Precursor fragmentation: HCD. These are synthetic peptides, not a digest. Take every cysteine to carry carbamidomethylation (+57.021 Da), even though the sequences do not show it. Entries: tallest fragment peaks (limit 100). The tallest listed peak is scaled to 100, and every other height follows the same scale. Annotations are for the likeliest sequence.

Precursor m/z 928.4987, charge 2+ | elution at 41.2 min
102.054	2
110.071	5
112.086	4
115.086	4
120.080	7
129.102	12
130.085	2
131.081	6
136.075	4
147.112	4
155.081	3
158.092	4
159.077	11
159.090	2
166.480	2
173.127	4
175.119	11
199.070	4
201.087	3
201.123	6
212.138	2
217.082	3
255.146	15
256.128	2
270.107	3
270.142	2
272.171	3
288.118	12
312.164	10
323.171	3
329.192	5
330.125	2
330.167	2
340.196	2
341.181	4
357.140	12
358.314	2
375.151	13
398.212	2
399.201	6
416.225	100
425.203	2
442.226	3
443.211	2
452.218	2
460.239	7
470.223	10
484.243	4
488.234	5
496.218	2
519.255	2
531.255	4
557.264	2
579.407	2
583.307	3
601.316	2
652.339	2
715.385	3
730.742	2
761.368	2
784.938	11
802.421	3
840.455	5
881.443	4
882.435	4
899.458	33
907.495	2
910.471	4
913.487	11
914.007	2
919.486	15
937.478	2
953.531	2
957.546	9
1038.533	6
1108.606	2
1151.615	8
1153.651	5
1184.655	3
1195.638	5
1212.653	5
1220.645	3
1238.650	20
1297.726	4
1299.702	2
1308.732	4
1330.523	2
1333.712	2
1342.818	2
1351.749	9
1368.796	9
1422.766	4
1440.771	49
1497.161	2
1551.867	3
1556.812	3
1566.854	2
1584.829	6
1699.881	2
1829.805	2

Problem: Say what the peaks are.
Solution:
immonium E: 102.054
immonium R-NH3: 112.086
a2+: 131.081
int GP: 155.081
y1-NH3+: 158.092
b2+: 159.077
int SL-CO: 173.127
y1+: 175.119
int ES-H2O: 199.070
int AE: 201.087
int SL: 201.123
int ES: 217.082
y2-NH3+: 255.146
int PSA: 256.128
b3-H2O+: 270.107
y2+: 272.171
b3+: 288.118
y3-NH3+: 312.164
y3+: 329.192
int ESL: 330.167
b4-H2O+: 357.140
b4+: 375.151
y4-H2O+: 398.212
y4-NH3+: 399.201
y4+: 416.225
a5+: 460.239
b5-H2O+: 470.223
int PSALD: 484.243
b5+: 488.234
y5+: 531.255
b6-H2O+: 583.307
b6+: 601.316
y7+: 715.385
y15++: 784.938
y8+: 802.421
y16-H2O++: 840.455
y9-H2O+: 881.443
y9-NH3+: 882.435
y9+: 899.458
precursor-H2O++: 919.486
b9+: 957.546
y10-NH3+: 1038.533
y11-NH3+: 1151.615
b12-NH3+: 1195.638
b12+: 1212.653
y12-NH3+: 1238.650
b13-NH3+: 1308.732
y13-NH3+: 1351.749
b14-H2O+: 1422.766
b14+: 1440.771
y15-NH3+: 1551.867
b16+: 1584.829

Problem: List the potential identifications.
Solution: SAESLLSLRPSALDSGPR (99%)

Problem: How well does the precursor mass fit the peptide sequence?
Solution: The calculated m/z is 928.4972, so the error is +1.6 ppm.